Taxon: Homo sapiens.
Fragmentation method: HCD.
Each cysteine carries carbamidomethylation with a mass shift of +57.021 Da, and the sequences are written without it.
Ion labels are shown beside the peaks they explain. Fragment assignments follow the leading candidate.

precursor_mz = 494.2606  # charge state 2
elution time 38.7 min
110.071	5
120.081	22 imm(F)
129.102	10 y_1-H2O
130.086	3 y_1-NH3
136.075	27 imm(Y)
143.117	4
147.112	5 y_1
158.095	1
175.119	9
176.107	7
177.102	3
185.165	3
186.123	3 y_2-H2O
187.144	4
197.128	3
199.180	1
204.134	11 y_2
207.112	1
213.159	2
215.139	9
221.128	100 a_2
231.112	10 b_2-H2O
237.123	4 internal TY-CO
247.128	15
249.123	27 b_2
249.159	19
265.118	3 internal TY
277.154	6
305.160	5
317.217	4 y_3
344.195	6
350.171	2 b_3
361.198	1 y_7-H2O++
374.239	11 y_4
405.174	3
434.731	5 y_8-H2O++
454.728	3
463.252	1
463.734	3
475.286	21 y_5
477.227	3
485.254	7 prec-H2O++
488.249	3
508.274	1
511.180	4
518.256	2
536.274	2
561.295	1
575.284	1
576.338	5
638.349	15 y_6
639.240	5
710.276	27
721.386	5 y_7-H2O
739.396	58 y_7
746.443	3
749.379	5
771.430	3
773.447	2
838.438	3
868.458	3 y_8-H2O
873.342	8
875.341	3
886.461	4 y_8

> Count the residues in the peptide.
A total of 9 residues.

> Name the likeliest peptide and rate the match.
TFTYTGLGK
How sure: secure, 99%

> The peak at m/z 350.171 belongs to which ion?
The identity of the m/z 350.171 peak is b_3: the first 3 residues (TFT), charge 1+.

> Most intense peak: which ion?
The ion at m/z 221.128 is a_2, corresponding to the first 2 residues (TF), charge 1+, minus CO.

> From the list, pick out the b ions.
b2 and b3.

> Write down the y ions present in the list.
y1, y2, y3, y4, y5, y6, y7 and y8.